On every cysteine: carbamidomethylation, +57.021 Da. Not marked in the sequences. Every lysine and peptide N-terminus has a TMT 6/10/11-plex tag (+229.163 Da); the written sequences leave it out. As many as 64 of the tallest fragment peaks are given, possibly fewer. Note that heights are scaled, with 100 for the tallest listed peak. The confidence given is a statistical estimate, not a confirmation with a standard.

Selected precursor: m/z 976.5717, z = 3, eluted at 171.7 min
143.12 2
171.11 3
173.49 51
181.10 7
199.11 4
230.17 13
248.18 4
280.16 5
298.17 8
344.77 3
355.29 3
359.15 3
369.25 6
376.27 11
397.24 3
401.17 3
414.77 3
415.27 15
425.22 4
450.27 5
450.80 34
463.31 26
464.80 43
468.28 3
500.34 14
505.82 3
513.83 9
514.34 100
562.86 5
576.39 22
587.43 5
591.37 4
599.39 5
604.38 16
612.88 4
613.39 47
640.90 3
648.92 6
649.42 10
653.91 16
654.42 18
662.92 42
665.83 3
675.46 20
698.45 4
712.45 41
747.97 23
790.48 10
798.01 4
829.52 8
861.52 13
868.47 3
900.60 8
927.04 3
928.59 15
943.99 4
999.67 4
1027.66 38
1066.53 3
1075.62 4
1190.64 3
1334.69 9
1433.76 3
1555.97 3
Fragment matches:
143.12  internal-VA-CO
171.11  internal-VA
181.10  internal-PT-H2O
199.11  internal-PT
230.17  cleaved tag
280.16  internal-VPT-H2O
298.17  internal-VPT
359.15  internal-VGSD
369.25  internal-VVAV
376.27  y1
397.24  internal-VVPT
401.17  internal-DVDA
415.27  b3++
463.31  y2
464.80  b4++
468.28  internal-PTVVA
505.82  b5-NH3++
514.34  b5++
562.86  b6++
576.39  y3
587.43  b1
604.38  b7-H2O++
613.39  b7++
653.91  b8-H2O++
654.42  b8-H2O++ isotope
662.92  b8++
675.46  y4
698.45  b2-NH3
712.45  b9++
747.97  b10++
790.48  y5
829.52  b3
861.52  y6
900.60  a4
927.04  b14++
928.59  b4
999.67  a5
1027.66  b5
1075.62  y8
1190.64  y9
1334.69  y11
1433.76  y12
Possible peptides:
1. KQNVVPTVVAVGSDVDADVLSK (near certain, 99%)
Modified residues: only the fixed ones
Calculated monoisotopic mass: 2926.6948 Da
Bonds covered: 18 of 21
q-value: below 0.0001
Measured neutral mass: 2926.693 Da
Residues whose order the peaks leave open: Q2-N3, G12-S13, V15-D16

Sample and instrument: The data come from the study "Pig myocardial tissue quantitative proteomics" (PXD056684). Taxonomy: Sus scrofa domesticus. The sample: strain: Large White; material: myocardial tissue. For digestion, trypsin was used. MS/MS on Orbitrap Fusion, fragmentation by HCD.